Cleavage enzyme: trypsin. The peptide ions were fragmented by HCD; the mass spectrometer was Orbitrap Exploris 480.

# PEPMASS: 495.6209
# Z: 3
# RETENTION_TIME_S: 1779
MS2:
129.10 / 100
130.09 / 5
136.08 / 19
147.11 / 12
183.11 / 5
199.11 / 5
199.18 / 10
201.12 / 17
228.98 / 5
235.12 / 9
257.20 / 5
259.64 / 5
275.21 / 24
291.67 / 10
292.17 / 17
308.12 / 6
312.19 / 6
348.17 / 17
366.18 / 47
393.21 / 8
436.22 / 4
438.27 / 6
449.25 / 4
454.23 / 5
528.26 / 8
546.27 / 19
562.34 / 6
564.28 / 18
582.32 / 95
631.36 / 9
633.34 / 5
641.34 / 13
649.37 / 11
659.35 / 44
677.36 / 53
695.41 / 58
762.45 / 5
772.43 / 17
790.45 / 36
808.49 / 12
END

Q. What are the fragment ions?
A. 147.11 is y1 +K | 275.21 is y2 +K | 438.27 is y3 +Y | 582.32 is y5 +SG | 291.67 is y5++ | 695.41 is y6 +I | 808.49 is y7 +I | 366.18 is b3 +EVH | 564.28 is b5 +PT | 677.36 is b6 +I | 790.45 is b7 +I | 129.10 is y1-H2O | 130.09 is y1-NH3 | 257.20 is y2-H2O | 348.17 is b3-H2O | 546.27 is b5-H2O | 659.35 is b6-H2O | 772.43 is b7-H2O | 201.12 is a2 | 649.37 is a6 | 762.45 is a7 | 199.11 is int(PT) | 235.12 is int(HP) | 292.17 is int(YK) | 308.12 is int(SGY) | 312.19 is int(PTI) | 436.22 is int(SGYK) | 449.25 is int(HPTI) | 136.08 is immonium Y

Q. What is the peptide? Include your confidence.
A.
1. EVHPTIIISGYKK - very high

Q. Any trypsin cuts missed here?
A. 1, located after K12.

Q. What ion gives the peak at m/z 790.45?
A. m/z 790.45 = b7; the first 7 residues (EVHPTII), charge 1+.

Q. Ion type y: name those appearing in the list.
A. y1, y2, y3, y5, y6 and y7.

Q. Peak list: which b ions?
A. b3, b5, b6 and b7.